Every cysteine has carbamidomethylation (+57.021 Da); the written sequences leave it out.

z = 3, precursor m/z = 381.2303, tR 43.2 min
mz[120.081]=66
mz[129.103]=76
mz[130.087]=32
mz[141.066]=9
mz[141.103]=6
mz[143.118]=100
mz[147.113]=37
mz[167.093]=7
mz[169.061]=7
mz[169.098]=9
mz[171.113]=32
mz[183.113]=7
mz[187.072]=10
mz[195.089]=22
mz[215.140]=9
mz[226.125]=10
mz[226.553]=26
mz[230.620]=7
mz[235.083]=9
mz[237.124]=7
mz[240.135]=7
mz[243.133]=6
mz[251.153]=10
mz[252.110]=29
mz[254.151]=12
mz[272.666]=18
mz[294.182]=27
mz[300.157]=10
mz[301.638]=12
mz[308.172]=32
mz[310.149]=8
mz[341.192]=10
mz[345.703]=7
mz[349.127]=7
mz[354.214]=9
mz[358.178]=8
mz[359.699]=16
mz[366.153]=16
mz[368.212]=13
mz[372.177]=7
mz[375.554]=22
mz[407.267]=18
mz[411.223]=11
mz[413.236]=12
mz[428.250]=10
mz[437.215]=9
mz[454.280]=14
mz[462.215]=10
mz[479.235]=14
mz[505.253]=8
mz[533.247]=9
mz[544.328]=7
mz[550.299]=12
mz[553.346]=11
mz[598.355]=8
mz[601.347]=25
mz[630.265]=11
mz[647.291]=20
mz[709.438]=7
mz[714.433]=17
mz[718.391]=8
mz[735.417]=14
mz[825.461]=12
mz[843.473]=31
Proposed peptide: KGIELGHIFK
Certainty: near certain, 99%
Mods: none
Formula: C54H88N14O13
Calculated monoisotopic mass: 1140.6655 Da
Mass error: +3.1 ppm
Bond coverage: 7 of 9
Protein: Proline--tRNA ligase (proS, H9UAR4)
Residues: 402-411
Neutral mass: 1140.669 Da
Peaks accounted for:
mz[120.081]=66 [F immonium]
mz[129.103]=76 [y1-H2O]
mz[130.087]=32 [y1-NH3]
mz[141.066]=9 [unassigned]
mz[141.103]=6 [b3-H2O++]
mz[143.118]=100 [unassigned]
mz[147.113]=37 [y1]
mz[167.093]=7 [unassigned]
mz[169.061]=7 [unassigned]
mz[169.098]=9 [b2-NH3]
mz[171.113]=32 [unassigned]
mz[183.113]=7 [unassigned]
mz[187.072]=10 [unassigned]
mz[195.089]=22 [unassigned]
mz[215.140]=9 [unassigned]
mz[226.125]=10 [unassigned]
mz[226.553]=26 [unassigned]
mz[230.620]=7 [unassigned]
mz[235.083]=9 [unassigned]
mz[237.124]=7 [unassigned]
mz[240.135]=7 [unassigned]
mz[243.133]=6 [unassigned]
mz[251.153]=10 [unassigned]
mz[252.110]=29 [unassigned]
mz[254.151]=12 [unassigned]
mz[272.666]=18 [y4++]
mz[294.182]=27 [y2]
mz[300.157]=10 [int GIE]
mz[301.638]=12 [unassigned]
mz[308.172]=32 [int LGH]
mz[310.149]=8 [unassigned]
mz[341.192]=10 [unassigned]
mz[345.703]=7 [unassigned]
mz[349.127]=7 [unassigned]
mz[354.214]=9 [unassigned]
mz[358.178]=8 [unassigned]
mz[359.699]=16 [b7-NH3++]
mz[366.153]=16 [unassigned]
mz[368.212]=13 [b7++]
mz[372.177]=7 [unassigned]
mz[375.554]=22 [prec-NH3+++]
mz[407.267]=18 [y3]
mz[411.223]=11 [b4-NH3]
mz[413.236]=12 [y7-H2O++]
mz[428.250]=10 [b4]
mz[437.215]=9 [int ELGH]
mz[454.280]=14 [unassigned]
mz[462.215]=10 [unassigned]
mz[479.235]=14 [unassigned]
mz[505.253]=8 [unassigned]
mz[533.247]=9 [unassigned]
mz[544.328]=7 [y4]
mz[550.299]=12 [unassigned]
mz[553.346]=11 [unassigned]
mz[598.355]=8 [b6]
mz[601.347]=25 [y5]
mz[630.265]=11 [unassigned]
mz[647.291]=20 [unassigned]
mz[709.438]=7 [unassigned]
mz[714.433]=17 [y6]
mz[718.391]=8 [b7-NH3]
mz[735.417]=14 [b7]
mz[825.461]=12 [y7-H2O]
mz[843.473]=31 [y7]
Apparently also in the isolation window: FGEVGVVIGHK, 3+, precursor 381.22. Ions: y3 341.192, y4 454.280, y5 553.346, y7 709.438

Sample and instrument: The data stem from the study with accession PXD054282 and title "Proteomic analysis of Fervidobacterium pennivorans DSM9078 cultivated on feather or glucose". The biological material was derived from Fervidobacterium pennivorans DSM 9078. enzyme=trypsin. Spectrometer: Orbitrap Exploris 480.